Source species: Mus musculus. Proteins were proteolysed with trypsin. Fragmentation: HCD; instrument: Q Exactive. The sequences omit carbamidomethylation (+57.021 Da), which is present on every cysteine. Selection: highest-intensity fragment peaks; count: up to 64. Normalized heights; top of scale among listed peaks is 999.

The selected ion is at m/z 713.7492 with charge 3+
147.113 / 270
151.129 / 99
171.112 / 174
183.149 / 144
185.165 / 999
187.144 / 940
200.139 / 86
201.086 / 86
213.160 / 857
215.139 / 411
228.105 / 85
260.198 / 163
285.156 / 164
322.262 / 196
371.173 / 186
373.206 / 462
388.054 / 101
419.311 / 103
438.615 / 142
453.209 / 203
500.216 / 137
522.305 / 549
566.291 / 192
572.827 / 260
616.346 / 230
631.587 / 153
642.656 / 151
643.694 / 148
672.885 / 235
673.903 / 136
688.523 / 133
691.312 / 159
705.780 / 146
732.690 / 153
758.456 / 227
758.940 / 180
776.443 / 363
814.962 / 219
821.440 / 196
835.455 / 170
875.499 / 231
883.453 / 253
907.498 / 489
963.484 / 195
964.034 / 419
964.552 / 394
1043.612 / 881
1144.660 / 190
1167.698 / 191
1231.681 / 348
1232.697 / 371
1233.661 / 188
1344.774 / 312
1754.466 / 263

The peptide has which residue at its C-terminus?
Lysine, i.e. K.

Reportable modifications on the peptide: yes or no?
No, there is none to report.

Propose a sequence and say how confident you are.
  LVIGQNGILSTPAVSCIIRK (0.99)

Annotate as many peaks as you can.
147.113: y1
776.443: y6
1043.612: y9
522.305: y9 2+
1144.660: y10
572.827: y10 2+
1231.681: y11
616.346: y11 2+
1344.774: y12
672.885: y12 2+
814.962: y15 2+
907.498: y17 2+
964.034: y18 2+
213.160: b2
200.139: y3-NH3 2+
185.165: a2
171.112: internal-IG
285.156: internal-NGI

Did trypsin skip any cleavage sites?
1 left uncut: after R19.